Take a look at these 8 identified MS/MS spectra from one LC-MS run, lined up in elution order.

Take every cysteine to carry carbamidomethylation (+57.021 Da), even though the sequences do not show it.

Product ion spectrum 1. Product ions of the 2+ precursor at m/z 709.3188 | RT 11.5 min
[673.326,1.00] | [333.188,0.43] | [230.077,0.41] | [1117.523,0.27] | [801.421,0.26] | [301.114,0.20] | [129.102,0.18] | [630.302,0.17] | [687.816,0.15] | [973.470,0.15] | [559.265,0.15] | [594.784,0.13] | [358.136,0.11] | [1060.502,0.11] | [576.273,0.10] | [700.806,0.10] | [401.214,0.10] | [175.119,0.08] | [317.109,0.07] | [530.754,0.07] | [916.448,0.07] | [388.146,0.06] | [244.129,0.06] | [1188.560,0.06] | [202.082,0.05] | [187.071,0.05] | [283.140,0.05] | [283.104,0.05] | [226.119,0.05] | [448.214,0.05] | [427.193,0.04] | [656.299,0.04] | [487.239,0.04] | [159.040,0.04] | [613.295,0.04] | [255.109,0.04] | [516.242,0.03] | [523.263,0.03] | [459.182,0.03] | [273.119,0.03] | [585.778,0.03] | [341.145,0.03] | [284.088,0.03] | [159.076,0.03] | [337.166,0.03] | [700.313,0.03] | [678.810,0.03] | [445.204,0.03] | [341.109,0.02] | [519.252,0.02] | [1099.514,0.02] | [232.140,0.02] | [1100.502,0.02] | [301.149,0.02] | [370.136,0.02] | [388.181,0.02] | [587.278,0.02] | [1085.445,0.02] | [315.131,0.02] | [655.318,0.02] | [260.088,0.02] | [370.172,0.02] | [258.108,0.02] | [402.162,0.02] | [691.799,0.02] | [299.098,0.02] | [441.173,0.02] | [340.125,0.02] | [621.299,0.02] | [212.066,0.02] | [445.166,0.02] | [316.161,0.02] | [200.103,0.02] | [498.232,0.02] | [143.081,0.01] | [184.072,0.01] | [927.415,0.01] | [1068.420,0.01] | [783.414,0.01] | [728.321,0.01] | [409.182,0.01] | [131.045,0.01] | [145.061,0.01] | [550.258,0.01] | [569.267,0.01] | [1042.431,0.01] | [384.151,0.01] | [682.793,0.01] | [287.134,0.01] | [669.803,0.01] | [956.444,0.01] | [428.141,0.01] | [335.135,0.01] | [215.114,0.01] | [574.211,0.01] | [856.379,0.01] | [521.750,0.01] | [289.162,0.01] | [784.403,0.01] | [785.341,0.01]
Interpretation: [Carbamyl]-DAAGSGDKPGADTGR
Match probability: 99%
Other possibilities: none close
Formula: C54H88N20O25 | Mass error: +0.1 ppm | Cleavages seen: 14 of 14 | Observed mass: 1416.623 Da
Annotated peaks: y1 at 175.119; y2 at 232.140; y3 at 333.188; y4 at 448.214; y5 at 519.252; y6 at 576.273; y7 at 673.326; y7^2+ at 337.166; y8 at 801.421; y8^2+ at 401.214; y9 at 916.448; y10 at 973.470; y10^2+ at 487.239; y11 at 1060.502; y11^2+ at 530.754; y12 at 1117.523; y12^2+ at 559.265; y13 at 1188.560; y13^2+ at 594.784; y14^2+ at 630.302; b1 at 159.040; b2 at 230.077; b3 at 301.114; b4 at 358.136; b5 at 445.166; b12 at 1085.445; y2-NH3 at 215.114; y3-NH3 at 316.161; y7-H2O at 655.318; y7-NH3 at 656.299; y8-H2O at 783.414; y10-NH3 at 956.444; y11-H2O^2+ at 521.750; y12-H2O at 1099.514; y12-NH3 at 1100.502; y12-H2O^2+ at 550.258; y13-H2O^2+ at 585.778; y14-H2O^2+ at 621.299; b2-H2O at 212.066; b3-H2O at 283.104; b4-H2O at 340.125; b12-NH3 at 1068.420; a1 at 131.045; a2 at 202.082; a3 at 273.119; parent-H2O^2+ at 700.313; parent-NH3^2+ at 700.806; internal AA at 143.081; internal GS at 145.061; internal TG at 159.076; internal AD at 187.071; internal AAG at 200.103; internal PGA at 226.119; internal DK at 244.129; internal SGD at 260.088; internal AAGS at 287.134; internal GDK at 301.149; internal GSGD at 317.109; internal PGAD at 341.145; internal SGDK at 388.181

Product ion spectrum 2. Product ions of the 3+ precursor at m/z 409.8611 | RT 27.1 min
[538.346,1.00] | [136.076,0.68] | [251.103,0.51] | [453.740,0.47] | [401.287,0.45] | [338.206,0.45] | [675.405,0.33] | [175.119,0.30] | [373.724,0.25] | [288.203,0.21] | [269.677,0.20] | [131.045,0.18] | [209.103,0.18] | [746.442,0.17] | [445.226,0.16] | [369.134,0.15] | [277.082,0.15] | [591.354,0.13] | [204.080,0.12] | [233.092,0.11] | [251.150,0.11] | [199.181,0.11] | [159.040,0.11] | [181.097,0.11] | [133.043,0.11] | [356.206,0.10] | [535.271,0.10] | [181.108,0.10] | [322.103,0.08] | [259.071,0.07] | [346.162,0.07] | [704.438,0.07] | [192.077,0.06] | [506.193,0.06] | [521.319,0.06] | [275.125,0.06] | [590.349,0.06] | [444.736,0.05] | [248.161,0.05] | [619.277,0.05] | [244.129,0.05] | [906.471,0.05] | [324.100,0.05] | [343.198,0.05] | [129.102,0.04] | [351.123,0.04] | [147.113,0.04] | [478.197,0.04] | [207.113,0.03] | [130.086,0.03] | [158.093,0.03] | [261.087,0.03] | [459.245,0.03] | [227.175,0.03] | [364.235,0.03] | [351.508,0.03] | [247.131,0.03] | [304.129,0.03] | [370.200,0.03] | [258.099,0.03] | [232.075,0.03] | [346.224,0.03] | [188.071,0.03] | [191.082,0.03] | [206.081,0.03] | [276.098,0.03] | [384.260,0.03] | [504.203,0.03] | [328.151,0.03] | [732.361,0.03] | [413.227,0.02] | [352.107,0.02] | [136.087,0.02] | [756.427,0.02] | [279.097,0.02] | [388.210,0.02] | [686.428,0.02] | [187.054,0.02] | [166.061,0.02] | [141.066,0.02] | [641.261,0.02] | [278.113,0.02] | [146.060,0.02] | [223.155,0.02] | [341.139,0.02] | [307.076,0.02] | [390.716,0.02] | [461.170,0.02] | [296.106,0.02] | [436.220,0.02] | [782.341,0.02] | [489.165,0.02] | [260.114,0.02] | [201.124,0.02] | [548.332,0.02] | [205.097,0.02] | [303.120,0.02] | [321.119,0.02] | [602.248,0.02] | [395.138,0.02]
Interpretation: [Carbamyl]-DYCAHHLIR
Match probability: 99%
Other possibilities: none close
Formula: C52H78N18O15S | Mass error: -0.0 ppm | Cleavages seen: 8 of 8 | Observed mass: 1226.561 Da
Annotated peaks: y1 at 175.119; y2 at 288.203; y3 at 401.287; y4 at 538.346; y4^2+ at 269.677; y5 at 675.405; y5^2+ at 338.206; y6 at 746.442; y6^2+ at 373.724; y7 at 906.471; y7^2+ at 453.740; y8^2+ at 535.271; b1 at 159.040; b2 at 322.103; y1-NH3 at 158.093; y3-NH3 at 384.260; y4-NH3 at 521.319; y7-NH3^2+ at 445.226; a1 at 131.045; internal AH-CO at 181.108; internal LI-CO at 199.181; internal CA-CO at 204.080; internal AH at 209.103; internal HL-CO at 223.155; internal LI at 227.175; internal CA at 232.075; internal HH-CO at 247.131; internal HL at 251.150; internal HH at 275.125; internal YC-CO at 296.106; internal YC at 324.100; internal AHH at 346.162; internal HLI at 364.235; internal CAH at 369.134; internal HHL at 388.210; internal YCA at 395.138; internal AHHL at 459.245; internal CAHH at 506.193; immonium C(cam) at 133.043; immonium Y at 136.076

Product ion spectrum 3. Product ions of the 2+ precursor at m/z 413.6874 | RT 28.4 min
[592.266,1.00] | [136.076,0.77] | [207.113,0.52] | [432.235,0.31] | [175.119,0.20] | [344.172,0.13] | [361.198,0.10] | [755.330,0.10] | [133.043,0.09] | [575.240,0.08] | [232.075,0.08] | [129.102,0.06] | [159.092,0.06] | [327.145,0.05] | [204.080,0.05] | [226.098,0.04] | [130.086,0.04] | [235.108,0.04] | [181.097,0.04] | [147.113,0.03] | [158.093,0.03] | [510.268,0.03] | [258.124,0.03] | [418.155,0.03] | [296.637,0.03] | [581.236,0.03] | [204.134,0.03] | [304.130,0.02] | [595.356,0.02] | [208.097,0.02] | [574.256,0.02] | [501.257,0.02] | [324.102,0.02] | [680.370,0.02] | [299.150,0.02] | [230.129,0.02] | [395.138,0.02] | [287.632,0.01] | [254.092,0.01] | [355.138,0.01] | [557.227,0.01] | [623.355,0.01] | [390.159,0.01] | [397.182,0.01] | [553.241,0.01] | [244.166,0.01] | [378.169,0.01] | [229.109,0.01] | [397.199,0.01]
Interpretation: AYCAWR
Match probability: 98%
Other possibilities: none close
Formula: C37H51N11O9S | Mass error: +1.3 ppm | Cleavages seen: 5 of 5 | Observed mass: 825.360 Da
Annotated peaks: y1 at 175.119; y2 at 361.198; y3 at 432.235; y4 at 592.266; y4^2+ at 296.637; y5 at 755.330; y5^2+ at 378.169; b2 at 235.108; b3 at 395.138; y1-NH3 at 158.093; y2-NH3 at 344.172; y4-H2O at 574.256; y4-NH3 at 575.240; a2 at 207.113; internal CA-CO at 204.080; internal AW-CO at 230.129; internal CA at 232.075; internal AW at 258.124; internal YC at 324.102; internal CAW at 418.155; immonium C(cam) at 133.043; immonium Y at 136.076; immonium W at 159.092

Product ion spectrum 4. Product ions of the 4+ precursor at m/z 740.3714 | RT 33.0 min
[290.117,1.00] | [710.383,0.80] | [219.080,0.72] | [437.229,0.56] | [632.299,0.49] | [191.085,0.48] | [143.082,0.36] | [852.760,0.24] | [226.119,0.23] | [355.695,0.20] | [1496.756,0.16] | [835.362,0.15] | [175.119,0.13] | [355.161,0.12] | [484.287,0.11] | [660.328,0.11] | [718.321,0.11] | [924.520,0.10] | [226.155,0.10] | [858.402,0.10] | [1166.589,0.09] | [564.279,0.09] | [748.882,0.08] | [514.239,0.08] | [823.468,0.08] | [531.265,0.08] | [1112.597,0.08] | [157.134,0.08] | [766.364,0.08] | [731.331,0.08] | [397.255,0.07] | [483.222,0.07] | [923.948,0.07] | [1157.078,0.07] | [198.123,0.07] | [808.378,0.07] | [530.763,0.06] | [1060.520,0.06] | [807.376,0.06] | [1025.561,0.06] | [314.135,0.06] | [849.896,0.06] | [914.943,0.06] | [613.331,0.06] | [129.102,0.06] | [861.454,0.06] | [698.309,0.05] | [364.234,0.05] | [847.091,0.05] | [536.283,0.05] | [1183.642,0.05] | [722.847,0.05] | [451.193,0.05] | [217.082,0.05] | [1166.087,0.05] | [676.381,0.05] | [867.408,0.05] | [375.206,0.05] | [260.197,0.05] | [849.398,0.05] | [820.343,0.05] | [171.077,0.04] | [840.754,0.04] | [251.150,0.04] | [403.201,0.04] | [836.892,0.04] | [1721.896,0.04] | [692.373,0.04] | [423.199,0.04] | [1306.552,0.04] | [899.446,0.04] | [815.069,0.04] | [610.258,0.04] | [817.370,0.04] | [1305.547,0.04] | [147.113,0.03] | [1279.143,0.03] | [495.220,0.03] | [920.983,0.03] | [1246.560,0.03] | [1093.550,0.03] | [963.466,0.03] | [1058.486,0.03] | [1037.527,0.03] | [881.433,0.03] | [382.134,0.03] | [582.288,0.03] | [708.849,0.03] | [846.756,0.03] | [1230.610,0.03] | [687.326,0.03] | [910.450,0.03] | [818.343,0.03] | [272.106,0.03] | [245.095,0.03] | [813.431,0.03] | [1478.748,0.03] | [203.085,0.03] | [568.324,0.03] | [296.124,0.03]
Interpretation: SMALPQEQSQHPKPSEASTTLPESHLK
Match probability: 99%
Other possibilities: none close
Formula: C126H204N36O44S | Mass error: +0.4 ppm | Cleavages seen: 18 of 26 | Observed mass: 2957.456 Da
Annotated peaks: y1 at 147.113; y2 at 260.197; y3 at 397.255; y4 at 484.287; y5 at 613.331; y6 at 710.383; y6^2+ at 355.695; y7 at 823.468; y8 at 924.520; y9 at 1025.561; y10 at 1112.597; y11 at 1183.642; y14 at 1496.756; y14^2+ at 748.882; y16 at 1721.896; y16^2+ at 861.454; y19^2+ at 1037.527; y21^2+ at 1166.087; y23^3+ at 852.760; b2 at 219.080; b3 at 290.117; b4 at 403.201; b17^2+ at 923.948; y1-H2O at 129.102; y6-H2O at 692.373; y14-H2O at 1478.748; y17-H2O^2+ at 920.983; y21-H2O^2+ at 1157.078; b3-H2O at 272.106; b8-H2O at 867.408; b13-H2O^2+ at 722.847; b17-H2O^2+ at 914.943; a2 at 191.085; a4 at 375.206; internal PQ-CO at 198.123; internal MA at 203.085; internal SE at 217.082; internal PQ at 226.119; internal PK at 226.155; internal HL at 251.150; internal PSE-H2O at 296.124; internal PSE at 314.135; internal PQE at 355.161; internal PESH at 451.193; internal PQEQ at 483.222; internal PESHL at 564.279; internal PQEQSQ at 698.309; y21^2+ isotope at 1166.589

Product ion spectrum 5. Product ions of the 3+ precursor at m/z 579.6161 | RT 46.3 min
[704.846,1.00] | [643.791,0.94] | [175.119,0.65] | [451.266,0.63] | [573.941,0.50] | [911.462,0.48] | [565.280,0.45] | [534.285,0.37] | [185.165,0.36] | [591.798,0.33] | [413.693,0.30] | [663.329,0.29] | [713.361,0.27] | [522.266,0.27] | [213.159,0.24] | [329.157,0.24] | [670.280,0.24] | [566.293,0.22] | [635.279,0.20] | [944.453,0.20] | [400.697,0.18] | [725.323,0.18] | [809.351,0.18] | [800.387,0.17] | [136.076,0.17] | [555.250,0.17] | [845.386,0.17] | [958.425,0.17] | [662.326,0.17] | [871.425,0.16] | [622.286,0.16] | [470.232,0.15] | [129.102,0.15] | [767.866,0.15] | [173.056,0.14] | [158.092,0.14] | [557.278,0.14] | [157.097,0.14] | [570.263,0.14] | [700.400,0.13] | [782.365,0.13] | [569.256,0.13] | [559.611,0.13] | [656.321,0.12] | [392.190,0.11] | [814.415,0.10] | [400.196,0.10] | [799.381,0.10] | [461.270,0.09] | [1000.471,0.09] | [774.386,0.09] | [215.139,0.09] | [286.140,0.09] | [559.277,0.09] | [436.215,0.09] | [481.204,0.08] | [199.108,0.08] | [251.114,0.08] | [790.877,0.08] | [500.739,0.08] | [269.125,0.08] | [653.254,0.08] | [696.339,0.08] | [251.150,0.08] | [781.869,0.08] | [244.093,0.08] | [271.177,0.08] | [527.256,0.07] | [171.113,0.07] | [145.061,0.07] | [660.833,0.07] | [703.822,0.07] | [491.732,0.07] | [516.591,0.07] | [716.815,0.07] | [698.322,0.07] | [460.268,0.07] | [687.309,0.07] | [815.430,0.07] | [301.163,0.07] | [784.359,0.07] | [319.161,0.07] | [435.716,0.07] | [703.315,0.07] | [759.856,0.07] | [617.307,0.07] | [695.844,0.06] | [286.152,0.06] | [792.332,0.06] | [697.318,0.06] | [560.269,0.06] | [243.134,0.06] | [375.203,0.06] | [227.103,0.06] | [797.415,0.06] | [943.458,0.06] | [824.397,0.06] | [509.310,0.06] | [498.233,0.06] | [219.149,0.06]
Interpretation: [Carbamyl]-ERPEDRPTFDYLR
Match probability: 99%
Other possibilities: none close
Formula: C75H113N23O25 | Mass error: -0.8 ppm | Cleavages seen: 12 of 12 | Observed mass: 1735.826 Da
Annotated peaks: y1 at 175.119; y3 at 451.266; y4 at 566.293; y5 at 713.361; y6 at 814.415; y7 at 911.462; y8^2+ at 534.285; y9^2+ at 591.798; y10^2+ at 656.321; y11^2+ at 704.846; y11^3+ at 470.232; y12^3+ at 522.266; b1 at 173.056; b2 at 329.157; b4 at 555.250; b5 at 670.280; b6^2+ at 413.693; b10^2+ at 643.791; b11^2+ at 725.323; b12^2+ at 781.869; y1-NH3 at 158.092; y2-NH3 at 271.177; y5-NH3 at 696.339; y11-H2O^2+ at 695.844; y12-NH3^2+ at 774.386; b4-H2O^2+ at 269.125; b5-NH3 at 653.254; b6-NH3 at 809.351; b10-NH3^2+ at 635.279; b11-NH3^2+ at 716.815; a1 at 145.061; a2 at 301.163; a4 at 527.256; parent-NH3^3+ at 573.941; internal PT-CO at 171.113; internal PT at 199.108; internal PE at 227.103; internal RPED at 498.233; immonium Y at 136.076; b12^2+ isotope at 782.365

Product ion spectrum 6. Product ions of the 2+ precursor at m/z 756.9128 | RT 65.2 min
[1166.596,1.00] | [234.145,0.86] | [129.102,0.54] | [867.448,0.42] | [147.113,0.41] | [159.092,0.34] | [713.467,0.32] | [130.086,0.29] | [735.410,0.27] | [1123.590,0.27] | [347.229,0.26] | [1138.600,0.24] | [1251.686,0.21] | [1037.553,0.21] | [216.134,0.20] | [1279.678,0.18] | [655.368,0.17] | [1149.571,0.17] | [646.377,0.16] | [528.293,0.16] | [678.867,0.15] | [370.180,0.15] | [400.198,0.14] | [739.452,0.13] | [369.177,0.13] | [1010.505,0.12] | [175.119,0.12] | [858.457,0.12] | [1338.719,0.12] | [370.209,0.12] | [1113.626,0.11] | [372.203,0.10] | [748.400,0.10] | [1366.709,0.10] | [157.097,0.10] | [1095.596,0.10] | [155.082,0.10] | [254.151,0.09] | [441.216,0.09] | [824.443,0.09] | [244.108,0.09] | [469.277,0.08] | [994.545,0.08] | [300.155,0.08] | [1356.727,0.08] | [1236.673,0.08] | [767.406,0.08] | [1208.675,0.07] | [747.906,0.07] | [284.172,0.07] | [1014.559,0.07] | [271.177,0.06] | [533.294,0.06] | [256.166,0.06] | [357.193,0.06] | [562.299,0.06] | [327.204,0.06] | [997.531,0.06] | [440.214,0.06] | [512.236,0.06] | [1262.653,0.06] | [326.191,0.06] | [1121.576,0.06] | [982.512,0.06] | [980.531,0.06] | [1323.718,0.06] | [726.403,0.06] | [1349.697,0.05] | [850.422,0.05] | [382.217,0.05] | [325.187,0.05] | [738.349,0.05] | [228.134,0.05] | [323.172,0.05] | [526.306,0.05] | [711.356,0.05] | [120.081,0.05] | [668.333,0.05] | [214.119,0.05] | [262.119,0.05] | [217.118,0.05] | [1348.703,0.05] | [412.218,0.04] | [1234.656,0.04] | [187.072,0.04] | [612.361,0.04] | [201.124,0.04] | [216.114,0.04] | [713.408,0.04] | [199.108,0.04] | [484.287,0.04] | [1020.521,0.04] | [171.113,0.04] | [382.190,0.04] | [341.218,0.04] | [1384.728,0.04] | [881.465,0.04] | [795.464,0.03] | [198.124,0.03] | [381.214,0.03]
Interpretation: [Carbamyl]-LGWVRPDLGELSK
Match probability: 99%
Other possibilities: none close
Formula: C68H109N19O20 | Mass error: +0.9 ppm | Cleavages seen: 11 of 12 | Observed mass: 1511.811 Da
Annotated peaks: y1 at 147.113; y2 at 234.145; y3 at 347.229; y5 at 533.294; y6 at 646.377; y8 at 858.457; y9 at 1014.559; y10 at 1113.626; y12 at 1356.727; y12^2+ at 678.867; b1 at 157.097; b2 at 214.119; b3 at 400.198; b5 at 655.368; b7 at 867.448; b8 at 980.531; b9 at 1037.553; b10 at 1166.596; b11 at 1279.678; b12 at 1366.709; y1-NH3 at 130.086; y2-H2O at 216.134; y2-NH3 at 217.118; y9-NH3 at 997.531; y12-H2O at 1338.719; b3-H2O at 382.190; b7-NH3 at 850.422; b9-NH3 at 1020.521; b10-NH3 at 1149.571; b11-NH3 at 1262.653; b12-H2O at 1348.703; b12-NH3 at 1349.697; a1 at 129.102; a3 at 372.203; a10 at 1138.600; a11 at 1251.686; parent-H2O^2+ at 747.906; parent-NH3^2+ at 748.400; internal LG at 171.113; internal GE at 187.072; internal LS at 201.124; internal GW-CO at 216.114; internal GW at 244.108; internal LGE at 300.155; internal PDLGE at 512.236; immonium W at 159.092

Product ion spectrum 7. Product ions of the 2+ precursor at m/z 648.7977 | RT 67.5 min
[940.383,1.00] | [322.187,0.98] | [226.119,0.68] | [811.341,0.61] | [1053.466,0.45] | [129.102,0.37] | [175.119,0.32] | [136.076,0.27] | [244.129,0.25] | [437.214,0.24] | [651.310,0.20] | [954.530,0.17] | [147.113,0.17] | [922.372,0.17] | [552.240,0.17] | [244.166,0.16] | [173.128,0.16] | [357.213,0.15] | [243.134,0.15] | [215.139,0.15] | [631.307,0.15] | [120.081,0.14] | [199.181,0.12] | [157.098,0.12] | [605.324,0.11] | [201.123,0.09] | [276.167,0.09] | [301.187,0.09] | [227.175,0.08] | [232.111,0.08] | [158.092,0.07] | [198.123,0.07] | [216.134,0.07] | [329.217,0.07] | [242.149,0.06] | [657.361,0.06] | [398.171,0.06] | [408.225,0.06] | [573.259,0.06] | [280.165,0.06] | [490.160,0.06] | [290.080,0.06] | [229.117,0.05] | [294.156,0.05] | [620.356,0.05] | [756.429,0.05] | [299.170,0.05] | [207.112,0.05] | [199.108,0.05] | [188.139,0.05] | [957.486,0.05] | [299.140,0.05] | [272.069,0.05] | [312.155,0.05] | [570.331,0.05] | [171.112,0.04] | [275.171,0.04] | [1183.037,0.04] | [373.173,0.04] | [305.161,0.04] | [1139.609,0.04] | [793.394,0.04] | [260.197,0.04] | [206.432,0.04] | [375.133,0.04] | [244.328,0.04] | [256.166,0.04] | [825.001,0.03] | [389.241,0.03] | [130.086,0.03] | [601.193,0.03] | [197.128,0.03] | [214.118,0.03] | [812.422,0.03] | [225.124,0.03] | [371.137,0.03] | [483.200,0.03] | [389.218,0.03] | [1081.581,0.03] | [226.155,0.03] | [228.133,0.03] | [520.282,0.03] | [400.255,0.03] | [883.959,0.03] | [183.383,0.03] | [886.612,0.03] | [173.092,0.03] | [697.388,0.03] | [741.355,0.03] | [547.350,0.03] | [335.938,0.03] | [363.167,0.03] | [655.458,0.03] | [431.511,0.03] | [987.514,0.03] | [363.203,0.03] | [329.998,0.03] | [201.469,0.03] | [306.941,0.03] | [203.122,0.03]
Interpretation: [Carbamyl]-SIIECVDDFR
Match probability: 99%
Other possibilities: none close
Formula: C54H85N15O20S | Mass error: -0.6 ppm | Cleavages seen: 8 of 9 | Observed mass: 1295.581 Da
Annotated peaks: y1 at 175.119; y2 at 322.187; y3 at 437.214; y4 at 552.240; y5 at 651.310; y6 at 811.341; y7 at 940.383; y8 at 1053.466; b2 at 244.129; b3 at 357.213; y1-NH3 at 158.092; y2-NH3 at 305.161; y7-H2O at 922.372; b2-H2O at 226.119; a2 at 216.134; a3 at 329.217; internal II-CO at 199.181; internal IE-CO at 215.139; internal IE-H2O at 225.124; internal II at 227.175; internal IE at 243.134; internal EC-H2O at 272.069; internal EC at 290.080; internal CVD at 375.133; internal CVDD at 490.160; immonium F at 120.081

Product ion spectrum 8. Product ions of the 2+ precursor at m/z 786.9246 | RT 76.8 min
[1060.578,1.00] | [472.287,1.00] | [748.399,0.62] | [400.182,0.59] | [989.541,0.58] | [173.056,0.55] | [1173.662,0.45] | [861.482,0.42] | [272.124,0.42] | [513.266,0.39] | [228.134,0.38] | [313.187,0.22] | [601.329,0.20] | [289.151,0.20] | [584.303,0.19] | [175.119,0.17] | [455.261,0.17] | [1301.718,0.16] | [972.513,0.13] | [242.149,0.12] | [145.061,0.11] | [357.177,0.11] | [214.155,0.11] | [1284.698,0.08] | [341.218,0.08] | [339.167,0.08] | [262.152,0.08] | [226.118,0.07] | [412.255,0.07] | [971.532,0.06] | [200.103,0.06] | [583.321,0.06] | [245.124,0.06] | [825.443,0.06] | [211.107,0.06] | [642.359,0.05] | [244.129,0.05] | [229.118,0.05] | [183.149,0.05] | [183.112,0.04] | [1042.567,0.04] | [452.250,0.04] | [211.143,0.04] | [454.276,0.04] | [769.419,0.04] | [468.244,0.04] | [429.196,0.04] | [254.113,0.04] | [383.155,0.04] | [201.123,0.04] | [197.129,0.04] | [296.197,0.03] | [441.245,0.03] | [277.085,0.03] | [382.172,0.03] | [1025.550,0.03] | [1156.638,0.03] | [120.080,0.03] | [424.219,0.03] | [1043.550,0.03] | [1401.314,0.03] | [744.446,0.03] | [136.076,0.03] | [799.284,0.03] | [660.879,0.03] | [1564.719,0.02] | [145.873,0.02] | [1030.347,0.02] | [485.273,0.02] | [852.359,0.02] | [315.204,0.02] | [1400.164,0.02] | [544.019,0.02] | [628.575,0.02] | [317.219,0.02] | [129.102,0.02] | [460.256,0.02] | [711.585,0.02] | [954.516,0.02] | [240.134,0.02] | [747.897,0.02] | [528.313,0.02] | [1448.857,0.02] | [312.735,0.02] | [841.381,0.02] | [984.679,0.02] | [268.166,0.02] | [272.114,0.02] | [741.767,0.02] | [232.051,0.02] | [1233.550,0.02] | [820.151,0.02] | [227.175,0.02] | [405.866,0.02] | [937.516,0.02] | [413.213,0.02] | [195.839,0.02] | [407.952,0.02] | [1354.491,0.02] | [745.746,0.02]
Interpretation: [Carbamyl]-EVQLAQIFEPLSR
Match probability: 99%
Other possibilities: none close
Formula: C70H113N19O22 | Mass error: +2.5 ppm | Cleavages seen: 11 of 12 | Observed mass: 1571.835 Da
Annotated peaks: y1 at 175.119; y2 at 262.152; y4 at 472.287; y5 at 601.329; y6 at 748.399; y7 at 861.482; y8 at 989.541; y9 at 1060.578; y10 at 1173.662; y11 at 1301.718; b1 at 173.056; b2 at 272.124; b3 at 400.182; b4 at 513.266; b5 at 584.303; b7 at 825.443; b8 at 972.513; y2-NH3 at 245.124; y4-H2O at 454.276; y4-NH3 at 455.261; y5-H2O at 583.321; y8-H2O at 971.532; y9-H2O at 1042.567; y9-NH3 at 1043.550; y10-NH3 at 1156.638; y11-NH3 at 1284.698; y11-H2O^2+ at 642.359; b2-H2O at 254.113; b3-H2O at 382.172; b3-NH3 at 383.155; a1 at 145.061; a2 at 244.129; a4 at 485.273; internal LS-H2O at 183.112; internal PL-CO at 183.149; internal AQ at 200.103; internal LS at 201.123; internal PL at 211.143; internal QL-CO at 214.155; internal VQ at 228.134; internal QL at 242.149; internal QLA at 313.187; internal VQL at 341.218; internal VQLA at 412.255; internal QLAQ at 441.245; internal AQIF at 460.256; immonium F at 120.080

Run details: The biological source of the sample is Homo sapiens. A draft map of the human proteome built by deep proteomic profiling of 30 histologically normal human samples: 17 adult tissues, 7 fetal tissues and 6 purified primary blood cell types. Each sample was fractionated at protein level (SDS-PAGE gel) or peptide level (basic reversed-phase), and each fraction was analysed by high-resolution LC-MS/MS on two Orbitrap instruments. Sample details: clinical group: histologically normal; time: adult; material: CD4+ T cells; extract: basic reversed-phase peptide fractionation; method: basic reversed-phase fractionation, LTQ Orbitrap Elite; fraction: 14. The digesting enzyme was trypsin. Fragmentation mode: HCD.